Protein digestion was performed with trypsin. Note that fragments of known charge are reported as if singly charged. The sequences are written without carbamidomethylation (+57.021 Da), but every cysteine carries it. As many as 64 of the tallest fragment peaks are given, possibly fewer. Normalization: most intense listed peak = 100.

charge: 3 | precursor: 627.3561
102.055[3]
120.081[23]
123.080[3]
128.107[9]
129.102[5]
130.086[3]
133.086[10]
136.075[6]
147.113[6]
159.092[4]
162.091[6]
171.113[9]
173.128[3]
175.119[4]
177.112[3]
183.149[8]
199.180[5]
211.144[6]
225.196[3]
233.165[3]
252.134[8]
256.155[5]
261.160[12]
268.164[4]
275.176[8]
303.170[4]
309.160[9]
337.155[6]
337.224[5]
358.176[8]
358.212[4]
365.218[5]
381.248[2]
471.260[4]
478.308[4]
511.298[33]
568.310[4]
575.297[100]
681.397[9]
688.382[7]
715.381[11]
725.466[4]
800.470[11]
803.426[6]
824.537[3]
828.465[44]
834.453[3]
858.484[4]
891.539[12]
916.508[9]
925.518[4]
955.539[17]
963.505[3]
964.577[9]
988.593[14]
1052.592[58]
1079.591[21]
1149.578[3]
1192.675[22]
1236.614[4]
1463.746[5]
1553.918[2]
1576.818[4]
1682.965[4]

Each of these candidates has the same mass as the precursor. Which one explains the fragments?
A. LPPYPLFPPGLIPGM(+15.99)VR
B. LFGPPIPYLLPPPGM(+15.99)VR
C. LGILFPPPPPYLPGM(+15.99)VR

Answer: A
b and y ion matches: 14 for A, 3 for B and 5 for C.

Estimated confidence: 98%
What each peak is:
* 120.081 = F immonium
* 136.075 = Y immonium
* 171.113 = internal GL
* 175.119 = y1
* 183.149 = a2
* 211.144 = b2
* 233.165 = internal LF-CO
* 252.134 = internal PPG
* 261.160 = internal LF
* 268.164 = internal PGL
* 358.176 = internal PPY
* 358.212 = internal PLF
* 365.218 = internal PPGL
* 381.248 = internal PGLI
* 471.260 = b4
* 511.298 = y5-CH4SO
* 568.310 = b5
* 575.297 = y5
* 681.397 = b6
* 688.382 = y6
* 715.381 = internal PPYPLF
* 800.470 = a7
* 828.465 = b7
* 858.484 = y8
* 891.539 = y9-CH4SO
* 925.518 = b8
* 955.539 = y9
* 988.593 = y10-CH4SO
* 1052.592 = y10
* 1079.591 = b10
* 1192.675 = b11